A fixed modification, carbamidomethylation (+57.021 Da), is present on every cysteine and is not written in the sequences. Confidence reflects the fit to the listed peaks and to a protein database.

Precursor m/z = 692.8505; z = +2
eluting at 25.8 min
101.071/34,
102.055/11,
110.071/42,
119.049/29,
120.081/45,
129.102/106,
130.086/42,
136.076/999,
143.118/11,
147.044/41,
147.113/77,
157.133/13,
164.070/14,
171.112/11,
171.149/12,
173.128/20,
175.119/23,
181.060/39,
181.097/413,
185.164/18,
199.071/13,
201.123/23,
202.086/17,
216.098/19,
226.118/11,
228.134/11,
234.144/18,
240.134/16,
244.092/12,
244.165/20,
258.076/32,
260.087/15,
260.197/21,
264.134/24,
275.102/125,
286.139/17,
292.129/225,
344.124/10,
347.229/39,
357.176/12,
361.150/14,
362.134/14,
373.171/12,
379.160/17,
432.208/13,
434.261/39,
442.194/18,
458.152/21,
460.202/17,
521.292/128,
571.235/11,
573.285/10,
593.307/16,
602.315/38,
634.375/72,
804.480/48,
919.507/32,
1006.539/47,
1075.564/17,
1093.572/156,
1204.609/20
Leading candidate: YQSSDGLISSSLK, near certain
Modifications: none
Elemental formula: C59H97N15O23
Theoretical neutral mass: 1383.6882 Da
Precursor error: -1.2 ppm
Explained intensity: 72%
Bonds covered: 10 of 12
Precursor neutral mass: 1383.686 Da
Residues the ladder does not order: Y1-Q2, G6-L7
Matched peaks: {"101.071": "Imm-Q", "129.102": "y1-H2O+", "130.086": "y1-NH3+", "136.076": "Imm-Y", "143.118": "GL-CO internal", "147.113": "y1+", "171.112": "GL internal", "173.128": "IS-CO internal", "201.123": "IS internal", "216.098": "QS internal", "260.087": "SDG internal", "260.197": "y2+", "264.134": "a2+", "275.102": "b2-NH3+", "286.139": "DGL internal", "292.129": "b2+", "347.229": "y3+", "361.150": "b3-H2O+", "362.134": "b3-NH3+", "373.171": "SDGL internal", "379.160": "b3+", "434.261": "y4+", "521.292": "y5+", "602.315": "y12-H2O++", "634.375": "y6+", "804.480": "y8+", "919.507": "y9+", "1006.539": "y10+", "1075.564": "y11-H2O+", "1093.572": "y11+", "1204.609": "y12-NH3+"}

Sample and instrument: Species: Aliivibrio salmonicida LFI1238. Cultures in minimal medium with 1% beta-chitin harvested at mid-exponential phase; supernatant, pellet and chitin-bound fractions; BugBuster lysis, TCA precipitation, short SDS-gel cleanup, in-gel trypsin digestion, C18 ZipTip; label-free LC-MS/MS on Q Exactive. Conditions of this sample: strain: LFI1238; medium: minimal medium with 1% beta-chitin as sole carbon source; time: mid-exponential phase. Digestion: trypsin. Spectra were recorded on Q Exactive using HCD fragmentation.